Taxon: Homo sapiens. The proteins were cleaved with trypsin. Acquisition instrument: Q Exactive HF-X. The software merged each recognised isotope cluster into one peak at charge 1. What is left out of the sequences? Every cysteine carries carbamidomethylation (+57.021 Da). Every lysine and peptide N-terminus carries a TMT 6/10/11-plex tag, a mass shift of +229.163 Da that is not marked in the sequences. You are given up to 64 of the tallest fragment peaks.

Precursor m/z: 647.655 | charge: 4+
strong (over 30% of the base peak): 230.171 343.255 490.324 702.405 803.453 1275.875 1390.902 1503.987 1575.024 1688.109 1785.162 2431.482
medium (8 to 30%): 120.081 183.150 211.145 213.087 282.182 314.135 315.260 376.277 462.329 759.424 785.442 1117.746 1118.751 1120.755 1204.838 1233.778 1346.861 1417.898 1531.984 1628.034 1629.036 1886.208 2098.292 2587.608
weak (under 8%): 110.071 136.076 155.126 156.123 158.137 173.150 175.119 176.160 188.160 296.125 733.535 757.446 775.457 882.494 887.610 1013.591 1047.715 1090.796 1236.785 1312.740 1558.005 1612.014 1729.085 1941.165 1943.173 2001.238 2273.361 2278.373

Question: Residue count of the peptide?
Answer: The peptide is 15 residues long.

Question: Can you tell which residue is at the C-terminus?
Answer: K = lysine.

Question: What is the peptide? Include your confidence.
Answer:
- LFPDTPLALDANKKK, probability 0.99

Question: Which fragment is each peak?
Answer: 120.081 (imm. F) | 183.150 (internal PL-CO) | 211.145 (internal PL) | 213.087 (internal PD) | 230.171 (intact tag) | 282.182 (internal PLA) | 296.125 (internal PDT-H2O) | 314.135 (internal PDT) | 315.260 (a1) | 343.255 (b1) | 376.277 (y1) | 462.329 (a2) | 490.324 (b2) | 702.405 (b4) | 733.535 (y2) | 775.457 (a5) | 785.442 (b5-H2O) | 803.453 (b5) | 882.494 (b6-H2O) | 1013.591 (b7) | 1090.796 (y3) | 1204.838 (y4) | 1275.875 (y5) | 1312.740 (b10) | 1390.902 (y6) | 1503.987 (y7) | 1558.005 (y8-NH3) | 1575.024 (y8) | 1688.109 (y9) | 1785.162 (y10) | 1886.208 (y11) | 2001.238 (y12) | 2098.292 (y13) | 2587.608 (parent)

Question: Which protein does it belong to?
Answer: Interleukin enhancer-binding factor 3 (ILF3, Q12906), residues 588 to 602.

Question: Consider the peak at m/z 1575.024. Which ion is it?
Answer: m/z 1575.024 is identified as y8, representing the last 8 residues (ALDANKKK), charge 1+.

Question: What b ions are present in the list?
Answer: b1, b2, b4, b5, b7 and b10.